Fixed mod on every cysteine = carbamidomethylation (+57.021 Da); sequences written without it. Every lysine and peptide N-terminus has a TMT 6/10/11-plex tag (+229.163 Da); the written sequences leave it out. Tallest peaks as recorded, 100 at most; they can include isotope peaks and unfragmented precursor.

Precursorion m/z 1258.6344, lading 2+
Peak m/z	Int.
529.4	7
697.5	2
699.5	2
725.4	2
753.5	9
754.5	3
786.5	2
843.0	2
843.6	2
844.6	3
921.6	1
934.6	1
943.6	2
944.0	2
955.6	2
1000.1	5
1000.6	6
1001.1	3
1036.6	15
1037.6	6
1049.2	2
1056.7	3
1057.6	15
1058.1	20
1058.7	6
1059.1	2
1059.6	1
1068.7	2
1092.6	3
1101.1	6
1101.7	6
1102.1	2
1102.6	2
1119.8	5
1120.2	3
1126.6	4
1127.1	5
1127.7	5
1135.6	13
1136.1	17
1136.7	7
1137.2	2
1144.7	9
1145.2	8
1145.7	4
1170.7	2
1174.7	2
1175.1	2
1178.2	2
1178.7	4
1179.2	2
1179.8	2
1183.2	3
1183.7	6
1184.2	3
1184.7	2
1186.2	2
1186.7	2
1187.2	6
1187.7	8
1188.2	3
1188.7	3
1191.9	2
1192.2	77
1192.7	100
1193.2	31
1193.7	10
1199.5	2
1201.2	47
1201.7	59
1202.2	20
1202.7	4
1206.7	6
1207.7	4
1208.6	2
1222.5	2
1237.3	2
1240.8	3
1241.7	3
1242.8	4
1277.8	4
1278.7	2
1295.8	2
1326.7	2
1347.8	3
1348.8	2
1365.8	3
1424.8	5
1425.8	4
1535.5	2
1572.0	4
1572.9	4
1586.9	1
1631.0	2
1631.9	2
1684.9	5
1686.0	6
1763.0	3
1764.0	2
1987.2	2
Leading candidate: SPDSHPADGIAFFISNIDSSIP
Reliability: good, 90%
Other candidates: none in contention
Modifications: only the fixed ones; Matched intensity: 35%; Stretches of unproven order: S1-D3, S4-H5, P6-D8, G9-I10, S15-D18
Explained peaks: 1092.6 y10 | 529.4 b3 | 753.5 b5 | 1036.6 b8 | 1206.7 b10 | 1277.8 b11 | 1424.8 b12 | 1572.0 b13 | 1684.9 b14 | 1057.6 b18²⁺ | 1144.7 b20²⁺ | 1201.2 b21²⁺ | 1135.6 b20-H2O²⁺ | 1192.2 b21-H2O²⁺ | 1178.7 a10 | 754.5 b5 13C | 1037.6 b8 13C | 1207.7 b10 13C | 1278.7 b11 13C | 1425.8 b12 13C | 1572.9 b13 13C | 1686.0 b14 13C

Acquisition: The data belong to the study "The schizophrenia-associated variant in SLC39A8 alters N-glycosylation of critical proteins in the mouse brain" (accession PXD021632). Sample details: organism: Mus musculus; material: cerebral cortex; time: adult; extract: N-glycopeptides (HILIC and multi-lectin enrichment, PNGase F deglycosylated); fraction: 12. Peptides were generated by digestion with trypsin. Spectra were recorded on Orbitrap Fusion Lumos using CID fragmentation. Fragment tolerance: 0.5 m/z.